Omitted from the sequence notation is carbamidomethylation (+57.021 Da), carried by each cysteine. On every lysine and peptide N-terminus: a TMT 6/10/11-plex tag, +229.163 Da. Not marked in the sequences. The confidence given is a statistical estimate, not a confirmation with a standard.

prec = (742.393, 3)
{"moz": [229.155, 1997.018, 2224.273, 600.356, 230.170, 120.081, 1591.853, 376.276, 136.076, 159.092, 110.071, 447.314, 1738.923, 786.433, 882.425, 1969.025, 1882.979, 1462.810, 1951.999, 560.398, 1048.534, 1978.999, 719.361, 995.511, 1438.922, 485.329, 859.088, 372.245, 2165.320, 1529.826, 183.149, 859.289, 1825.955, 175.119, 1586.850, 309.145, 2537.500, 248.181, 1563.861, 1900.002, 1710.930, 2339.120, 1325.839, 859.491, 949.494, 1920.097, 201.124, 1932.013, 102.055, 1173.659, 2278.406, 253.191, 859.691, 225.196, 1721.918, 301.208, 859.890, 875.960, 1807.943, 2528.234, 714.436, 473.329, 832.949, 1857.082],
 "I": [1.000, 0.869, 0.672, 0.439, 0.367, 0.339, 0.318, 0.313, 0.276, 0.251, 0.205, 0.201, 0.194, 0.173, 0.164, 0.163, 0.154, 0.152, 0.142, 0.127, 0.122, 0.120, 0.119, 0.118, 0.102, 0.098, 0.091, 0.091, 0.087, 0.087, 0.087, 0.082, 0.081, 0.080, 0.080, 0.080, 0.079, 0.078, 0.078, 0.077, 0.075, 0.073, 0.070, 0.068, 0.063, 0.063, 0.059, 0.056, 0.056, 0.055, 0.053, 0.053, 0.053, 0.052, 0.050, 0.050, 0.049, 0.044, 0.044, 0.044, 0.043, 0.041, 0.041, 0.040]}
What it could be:
1. AAIDWFDGKEFSGNPI, 99%
PTMs: only the fixed ones
Share of listed intensity explained: 54%
Backbone bonds with an ion: 12 of 15
Protein: RNA-binding protein FUS (FUS, P35637)
Organism: Homo sapiens
Neutral mass: 2224.157 Da
Termini: one end was not made by the enzyme
Fragment assignments: y2 229.155, b1 301.208, b2 372.245, b3 485.329, b4 600.356, b5 786.433, b7 1048.534, b9 1462.810, b10 1591.853, b11 1738.923, b12 1825.955, b13 1882.979, b14 1997.018, b12-H2O 1807.943, b14-H2O 1978.999, a10 1563.861, a11 1710.930, a14 1969.025, imm(E) 102.055, imm(F) 120.081, imm(W) 159.092, intact tag 230.170

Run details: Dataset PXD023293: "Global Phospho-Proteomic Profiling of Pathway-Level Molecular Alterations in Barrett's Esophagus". The biological material was derived from Homo sapiens. Experimental condition: material: esophageal biopsy; multiplexed: Barrett's esophagus, paired adjacent normal and non-Barrett's control biopsies. Peptides were produced with trypsin as the protease. Spectra from Q Exactive HF-X. Note that fragments of known charge are reported as if singly charged.